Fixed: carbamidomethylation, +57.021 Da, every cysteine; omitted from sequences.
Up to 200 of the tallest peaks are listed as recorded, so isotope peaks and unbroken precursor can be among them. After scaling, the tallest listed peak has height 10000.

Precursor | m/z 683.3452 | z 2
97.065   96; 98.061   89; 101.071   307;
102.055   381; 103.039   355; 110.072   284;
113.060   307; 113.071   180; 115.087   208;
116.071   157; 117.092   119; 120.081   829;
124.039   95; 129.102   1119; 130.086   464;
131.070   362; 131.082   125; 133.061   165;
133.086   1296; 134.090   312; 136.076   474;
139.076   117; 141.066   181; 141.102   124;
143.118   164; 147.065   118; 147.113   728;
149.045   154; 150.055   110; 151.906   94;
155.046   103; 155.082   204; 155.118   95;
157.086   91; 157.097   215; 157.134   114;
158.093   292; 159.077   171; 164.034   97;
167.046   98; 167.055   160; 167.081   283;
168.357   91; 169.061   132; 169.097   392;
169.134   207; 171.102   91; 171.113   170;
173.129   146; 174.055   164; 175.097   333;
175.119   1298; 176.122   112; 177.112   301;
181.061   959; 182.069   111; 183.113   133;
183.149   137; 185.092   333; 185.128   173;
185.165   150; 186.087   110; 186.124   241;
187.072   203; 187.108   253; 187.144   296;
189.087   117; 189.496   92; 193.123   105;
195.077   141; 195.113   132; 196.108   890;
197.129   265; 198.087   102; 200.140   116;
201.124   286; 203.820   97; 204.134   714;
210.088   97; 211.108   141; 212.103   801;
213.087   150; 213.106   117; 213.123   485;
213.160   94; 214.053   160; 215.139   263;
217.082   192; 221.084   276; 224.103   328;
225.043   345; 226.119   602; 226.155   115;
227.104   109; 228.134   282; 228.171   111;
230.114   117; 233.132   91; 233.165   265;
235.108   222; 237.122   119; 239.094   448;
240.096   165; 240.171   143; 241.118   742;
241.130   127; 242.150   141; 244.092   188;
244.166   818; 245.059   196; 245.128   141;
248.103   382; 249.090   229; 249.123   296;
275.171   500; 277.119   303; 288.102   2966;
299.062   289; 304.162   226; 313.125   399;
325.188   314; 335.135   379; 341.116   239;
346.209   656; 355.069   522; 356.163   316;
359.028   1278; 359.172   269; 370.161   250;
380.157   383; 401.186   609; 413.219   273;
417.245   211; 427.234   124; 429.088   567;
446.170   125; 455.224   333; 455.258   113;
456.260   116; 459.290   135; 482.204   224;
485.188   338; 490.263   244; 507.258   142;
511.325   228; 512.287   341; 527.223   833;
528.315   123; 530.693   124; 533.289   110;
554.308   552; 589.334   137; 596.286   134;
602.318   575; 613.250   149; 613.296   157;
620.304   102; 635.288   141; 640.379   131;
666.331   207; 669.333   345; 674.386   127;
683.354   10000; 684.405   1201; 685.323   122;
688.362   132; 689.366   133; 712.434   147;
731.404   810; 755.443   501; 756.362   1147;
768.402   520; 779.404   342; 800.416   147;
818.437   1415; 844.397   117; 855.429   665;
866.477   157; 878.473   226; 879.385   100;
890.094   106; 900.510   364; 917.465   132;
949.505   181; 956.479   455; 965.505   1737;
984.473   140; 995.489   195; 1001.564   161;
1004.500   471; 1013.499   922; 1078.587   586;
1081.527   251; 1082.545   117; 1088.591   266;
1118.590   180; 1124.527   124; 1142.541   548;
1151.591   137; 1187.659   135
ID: [Delta:H(2)C(2)]-NM[Oxidation]LFSGTNIAAGK
Certainty: probable
Not ruled out: none found
PTMs: an acetaldehyde adduct on the N-terminus and oxidation on M2; Monoisotopic mass: 1364.6758 Da; Intensity explained: 21%; Cleavages seen: 11 of 12; Precursor neutral mass: 1364.676 Da; Stretches of unproven order: T7-N8
Identified fragments:
147.113: y_1
204.134: y_2
275.171: y_3
346.209: y_4
459.290: y_5
674.386: y_7
731.404: y_8
818.437: y_9
965.505: y_10
1078.587: y_11
141.066: b_1
288.102: b_2
401.186: b_3
635.288: b_5
129.102: y_1-H2O
130.086: y_1-NH3
186.124: y_2-H2O
187.108: y_2-NH3
224.103: b_2-CH4SO
956.479: b_9-CH4SO
113.071: a_1
120.081: imm. F

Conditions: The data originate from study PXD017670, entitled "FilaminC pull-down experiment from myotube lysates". Species in the dataset: Homo sapiens and Mus musculus. C2 myotube lysate incubated with Ni-NTA beads carrying His-tagged FLNc d1-3 or d18-21; elution in Laemmli buffer, SDS-PAGE, one band per lane, in-gel tryptic digest; nano-LC (µPAC C18, 1 h gradient) on Q Exactive Plus, HCD. Conditions of this sample: strain: C2 myotubes; material: myotube lysate pull-down eluate (gel band). The proteins had been digested by trypsin. The software merged each recognised isotope cluster into one peak at charge 1.